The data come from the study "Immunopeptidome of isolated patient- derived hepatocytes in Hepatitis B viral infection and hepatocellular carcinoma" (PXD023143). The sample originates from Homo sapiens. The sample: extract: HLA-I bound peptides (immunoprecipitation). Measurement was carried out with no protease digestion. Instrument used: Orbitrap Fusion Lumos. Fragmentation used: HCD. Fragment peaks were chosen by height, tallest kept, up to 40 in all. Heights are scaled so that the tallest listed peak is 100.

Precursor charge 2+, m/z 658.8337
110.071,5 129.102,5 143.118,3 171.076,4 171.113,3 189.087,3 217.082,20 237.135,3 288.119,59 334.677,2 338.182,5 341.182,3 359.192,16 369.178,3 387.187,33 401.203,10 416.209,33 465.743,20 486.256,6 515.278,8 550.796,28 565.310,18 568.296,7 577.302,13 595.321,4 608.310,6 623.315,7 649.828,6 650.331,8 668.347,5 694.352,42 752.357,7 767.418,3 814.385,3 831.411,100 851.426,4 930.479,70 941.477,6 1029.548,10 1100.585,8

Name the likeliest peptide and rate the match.
1. TDAVVHEVQRY | 99%

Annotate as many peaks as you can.
110.071: imm(H), 143.118: AV-CO internal, 171.113: AV internal, 189.087: a2, 217.082: b2, 237.135: VH internal, 288.119: b3, 338.182: y2, 359.192: a4, 369.178: b4-H2O, 387.187: b4, 416.209: y6++, 465.743: y7++, 486.256: b5, 515.278: y8++, 550.796: y9++, 565.310: y4, 568.296: b10++, 595.321: a6, 608.310: y10++, 623.315: b6, 649.828: p-H2O++, 650.331: p-H2O++ isotope, 694.352: y5, 752.357: b7, 814.385: y6-NH3, 831.411: y6, 851.426: b8, 930.479: y7, 1029.548: y8, 1100.585: y9

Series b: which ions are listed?
b2, b3, b4, b5, b6, b7, b8 and b10.

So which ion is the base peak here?
m/z 831.411 is identified as y6, representing the last 6 residues (HEVQRY), charge 1+.

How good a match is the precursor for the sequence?
theoretical_mz=658.8333; error=+0.6 ppm.

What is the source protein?
Cytochrome P450 2C9 (CYP2C9, P11712), residues 348 to 358; it is shared, with other genes numbering 1.